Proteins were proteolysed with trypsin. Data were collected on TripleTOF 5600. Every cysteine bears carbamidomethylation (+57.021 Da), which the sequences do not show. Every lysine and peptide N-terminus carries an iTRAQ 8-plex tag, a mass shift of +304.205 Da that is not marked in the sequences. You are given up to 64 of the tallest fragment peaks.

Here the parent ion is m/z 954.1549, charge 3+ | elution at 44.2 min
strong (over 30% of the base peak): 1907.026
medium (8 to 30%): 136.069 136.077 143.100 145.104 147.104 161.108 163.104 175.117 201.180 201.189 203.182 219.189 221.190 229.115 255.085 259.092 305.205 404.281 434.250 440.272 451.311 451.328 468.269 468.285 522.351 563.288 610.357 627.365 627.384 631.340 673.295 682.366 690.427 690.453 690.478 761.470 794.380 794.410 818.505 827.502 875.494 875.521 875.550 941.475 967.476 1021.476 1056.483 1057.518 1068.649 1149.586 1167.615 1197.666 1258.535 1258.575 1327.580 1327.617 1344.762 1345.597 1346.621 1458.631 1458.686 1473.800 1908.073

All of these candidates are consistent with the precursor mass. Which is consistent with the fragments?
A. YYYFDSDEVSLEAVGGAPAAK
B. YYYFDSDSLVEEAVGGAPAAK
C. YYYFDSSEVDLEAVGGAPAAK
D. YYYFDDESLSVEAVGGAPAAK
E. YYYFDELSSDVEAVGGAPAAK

Choice B, YYYFDSDSLVEEAVGGAPAAK. Number of matched b and y ions: 12 for A, 14 for B, 12 for C, 11 for D and 11 for E.

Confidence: 99%
Fragment matches:
451.311 → y1
631.340 → b2
818.505 → y6
522.351 → y2
794.410 → b3
941.475 → b4
1327.580 → b8-18
690.453 → y4
875.521 → y7
468.269 → b1
1458.686 → b9
136.077 → immonium Y
1056.483 → b5
1345.597 → b8
1258.575 → b7
761.470 → y5